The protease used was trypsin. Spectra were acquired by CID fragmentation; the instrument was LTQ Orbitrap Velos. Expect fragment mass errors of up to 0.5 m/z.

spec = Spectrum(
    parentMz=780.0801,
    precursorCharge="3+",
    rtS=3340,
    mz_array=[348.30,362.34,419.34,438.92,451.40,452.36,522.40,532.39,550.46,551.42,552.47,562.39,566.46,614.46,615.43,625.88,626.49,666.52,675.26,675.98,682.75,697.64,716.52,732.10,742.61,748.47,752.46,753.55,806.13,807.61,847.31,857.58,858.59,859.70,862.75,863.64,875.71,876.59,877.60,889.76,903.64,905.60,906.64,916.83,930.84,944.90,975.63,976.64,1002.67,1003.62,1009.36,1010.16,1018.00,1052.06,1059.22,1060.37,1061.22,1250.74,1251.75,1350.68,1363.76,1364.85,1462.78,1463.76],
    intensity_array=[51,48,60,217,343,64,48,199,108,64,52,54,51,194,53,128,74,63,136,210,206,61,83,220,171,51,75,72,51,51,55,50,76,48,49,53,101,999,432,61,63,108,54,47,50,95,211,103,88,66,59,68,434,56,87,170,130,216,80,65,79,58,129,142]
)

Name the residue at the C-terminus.
Residue: lysine (K).

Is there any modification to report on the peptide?
Yes. Mods: an iTRAQ 8-plex tag on the N-terminus, oxidation on M12 and an iTRAQ 8-plex tag on K14.

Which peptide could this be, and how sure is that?
(+304.21)-NLPIYSEEIVDM(+15.99)YK(+304.21), 90%

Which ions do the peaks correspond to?
- 419.34: b1
- 438.92: y4 2+
- 451.40: y1
- 452.36: y1 isotope
- 532.39: b2
- 614.46: y2
- 615.43: y2 isotope
- 625.88: b8 2+
- 682.75: b9 2+
- 732.10: b10 2+
- 742.61: b4
- 858.59: y4-H2O
- 859.70: y4-H2O isotope
- 876.59: y4
- 877.60: y4 isotope
- 905.60: b5
- 906.64: b5 isotope
- 944.90: b13 2+
- 975.63: y5
- 976.64: y5 isotope
- 1250.74: b8
- 1251.75: b8 isotope
- 1363.76: b9
- 1364.85: b9 isotope
- 1462.78: b10
- 1463.76: b10 isotope

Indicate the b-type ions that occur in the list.
b1, b2, b4, b5, b8, b9, b10 and b13.

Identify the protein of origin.
Myosin-9 (Myh9, Q62812, Rattus norvegicus), residues 126 to 139.